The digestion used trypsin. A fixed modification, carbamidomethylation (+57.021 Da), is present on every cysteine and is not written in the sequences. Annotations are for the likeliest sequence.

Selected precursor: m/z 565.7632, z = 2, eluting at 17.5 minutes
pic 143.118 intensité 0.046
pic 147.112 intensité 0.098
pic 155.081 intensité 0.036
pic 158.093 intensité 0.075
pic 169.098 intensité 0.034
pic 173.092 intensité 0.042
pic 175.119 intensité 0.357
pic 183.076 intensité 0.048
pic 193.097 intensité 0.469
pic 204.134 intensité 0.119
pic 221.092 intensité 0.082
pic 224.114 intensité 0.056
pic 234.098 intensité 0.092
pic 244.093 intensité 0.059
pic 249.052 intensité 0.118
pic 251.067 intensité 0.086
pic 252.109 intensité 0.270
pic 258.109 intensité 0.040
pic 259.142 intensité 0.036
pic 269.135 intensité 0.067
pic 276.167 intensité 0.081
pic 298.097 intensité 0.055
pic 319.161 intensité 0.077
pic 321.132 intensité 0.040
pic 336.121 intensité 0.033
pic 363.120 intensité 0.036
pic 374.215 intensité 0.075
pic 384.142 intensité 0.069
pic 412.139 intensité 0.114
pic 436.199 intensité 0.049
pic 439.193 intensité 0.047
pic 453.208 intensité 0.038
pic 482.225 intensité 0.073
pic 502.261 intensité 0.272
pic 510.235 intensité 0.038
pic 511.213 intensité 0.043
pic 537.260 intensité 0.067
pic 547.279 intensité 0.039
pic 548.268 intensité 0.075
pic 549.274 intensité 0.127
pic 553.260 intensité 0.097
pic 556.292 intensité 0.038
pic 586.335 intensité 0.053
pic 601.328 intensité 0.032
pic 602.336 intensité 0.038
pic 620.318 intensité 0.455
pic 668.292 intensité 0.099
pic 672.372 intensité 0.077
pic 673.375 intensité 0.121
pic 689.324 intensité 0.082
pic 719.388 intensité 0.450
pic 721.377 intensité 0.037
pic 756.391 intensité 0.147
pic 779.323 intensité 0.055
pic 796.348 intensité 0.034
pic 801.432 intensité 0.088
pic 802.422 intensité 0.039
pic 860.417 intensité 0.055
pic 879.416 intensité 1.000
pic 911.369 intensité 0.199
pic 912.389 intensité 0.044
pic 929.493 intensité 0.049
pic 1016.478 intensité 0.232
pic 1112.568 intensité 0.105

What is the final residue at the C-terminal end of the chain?
Arginine (R)

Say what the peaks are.
y1+ +R (175.12), y2+ +T (276.17), y3+ +C (436.20), y5+ +AL (620.32), y6+ +V (719.39), y7+ +C (879.42), y8+ +H (1016.48), y9++ +G (537.26), b3+ +GGH (252.11), b4+ +C (412.14), b5+ +V (511.21), y1-NH3+ (158.09), y2-NH3+ (259.14), b3-H2O+ (234.10), a3+ (224.11), a4+ (384.14), internal HC (298.10)

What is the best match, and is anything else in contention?
GGHCVALCTR
Assignment confidence: 99%
Other candidates: n/a
Probable co-eluting peptide: EAGAQAVPETR [z=2] - b3+ (258.11), y4+ (502.26), y5+ (601.33), y6+ (672.37)